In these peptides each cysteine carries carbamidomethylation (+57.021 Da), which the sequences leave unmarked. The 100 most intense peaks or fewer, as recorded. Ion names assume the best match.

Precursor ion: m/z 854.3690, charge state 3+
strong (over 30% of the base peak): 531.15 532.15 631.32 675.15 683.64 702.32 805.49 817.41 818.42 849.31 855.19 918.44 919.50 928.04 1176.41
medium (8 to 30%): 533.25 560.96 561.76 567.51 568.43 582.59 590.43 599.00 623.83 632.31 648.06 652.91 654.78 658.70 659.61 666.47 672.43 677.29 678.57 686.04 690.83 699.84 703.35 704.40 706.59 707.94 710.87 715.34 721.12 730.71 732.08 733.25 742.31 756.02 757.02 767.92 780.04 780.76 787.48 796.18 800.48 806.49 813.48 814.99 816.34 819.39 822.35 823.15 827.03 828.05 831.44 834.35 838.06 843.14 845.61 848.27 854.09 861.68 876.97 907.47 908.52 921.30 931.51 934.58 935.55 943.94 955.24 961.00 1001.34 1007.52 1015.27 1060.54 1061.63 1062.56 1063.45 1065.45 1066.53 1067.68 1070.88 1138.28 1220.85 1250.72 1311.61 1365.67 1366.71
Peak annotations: y5 (631.32), y6 (702.32), y7 (817.41), y8 (918.44), y9 (1065.45), y10++ (599.00), y11 (1311.61), y12++ (699.84), b6 (805.49), b8 (1062.56), b11 (1365.67), b11++ (683.64), b13++ (822.35), y5 iso1 (632.31), y6 iso1 (703.35), b6 iso1 (806.49), y8 iso1 (919.50), y9 iso1 (1066.53), b11 iso1 (1366.71)
Peptide candidates: {"ELVHYYEQTSDMM[Oxidation]TDAVNENR": "probable", "ELVHYYEQTSDM[Oxidation]MTDAVNENR": "outside chance"}
PTMs: oxidation on M13 | Theoretical neutral mass: 2560.0846 Da | Precursor mass error: +0.2 ppm | Share of listed intensity explained: 24%

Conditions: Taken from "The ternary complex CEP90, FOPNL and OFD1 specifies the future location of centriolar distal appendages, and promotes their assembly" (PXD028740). Derived from Homo sapiens. BioID proximity labelling with FOPNL as bait was used to find proteins near the centrosomal pool of FOPNL in human cells. Centrosome-nucleus complexes from Flp-In HEK293 cells expressing myc-BirA-FOPNL or myc-BirA alone were purified on streptavidin and analysed by label-free LC-MS/MS, with 2 and 3 replicates respectively. Recorded for this sample: strain: HEK293 Flp-In T-REx; material: centrosome-nucleus complexes; extract: streptavidin pull-down (BioID). Protein digestion was performed with trypsin. Instrument = Orbitrap Fusion; fragmentation = CID. Fragment tolerance: 0.5 m/z.